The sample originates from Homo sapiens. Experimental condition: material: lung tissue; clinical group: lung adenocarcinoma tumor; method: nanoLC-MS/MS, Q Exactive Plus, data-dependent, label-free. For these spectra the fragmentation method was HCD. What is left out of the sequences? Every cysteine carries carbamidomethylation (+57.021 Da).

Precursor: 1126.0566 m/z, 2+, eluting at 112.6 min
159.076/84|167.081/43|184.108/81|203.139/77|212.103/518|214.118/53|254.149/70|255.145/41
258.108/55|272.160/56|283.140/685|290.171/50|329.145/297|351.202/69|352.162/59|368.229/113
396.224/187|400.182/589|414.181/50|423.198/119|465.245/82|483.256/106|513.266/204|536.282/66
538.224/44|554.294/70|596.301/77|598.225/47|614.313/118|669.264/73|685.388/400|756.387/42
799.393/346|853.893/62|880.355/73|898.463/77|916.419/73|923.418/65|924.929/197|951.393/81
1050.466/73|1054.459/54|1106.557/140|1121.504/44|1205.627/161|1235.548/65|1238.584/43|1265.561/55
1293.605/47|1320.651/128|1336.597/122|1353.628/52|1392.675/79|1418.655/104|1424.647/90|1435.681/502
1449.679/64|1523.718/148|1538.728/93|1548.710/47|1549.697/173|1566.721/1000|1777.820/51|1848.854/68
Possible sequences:
1. [Carbamyl]-VADALTNAVAHVDDMPNALSAL, 99%
Formula: C95H155N27O34S
Monoisotopic mass: 2250.0950 Da
Intensity explained: 79%
Source protein: Hemoglobin subunit alpha (HBA1, P69905)
Residues: 63-84
Residues the ladder does not order: V1-A2, N7-A8, A10-H11, P16-N17, A21-L22
Fragment assignments: 1566.72 b15, 283.14 internal PNA, 400.18 b4, 212.10 internal PN, 1435.68 b14, 685.39 y7, 799.39 b8, 329.15 b3, 513.27 b5, 924.93 b18^2, 396.22 internal PNAL, 1549.70 b15-NH3, 1205.63 b12, 1106.56 b11, 1320.65 b13, 423.20 internal AHVD, 614.31 b6, 483.26 internal PNALS, 1418.66 b14-NH3, 1538.73 a15, 159.08 internal SA, 184.11 internal PN-CO, 596.30 b6-H2O, 898.46 b9, 203.14 y2, 916.42 b18-NH3^2, 554.29 internal PNALSA, 1848.85 b18, 352.16 internal HVD, 272.16 y3-H2O, 258.11 internal ADA, 214.12 b2, 1777.82 b17, 290.17 y3, 414.18 internal MPNA, 1548.71 b15-H2O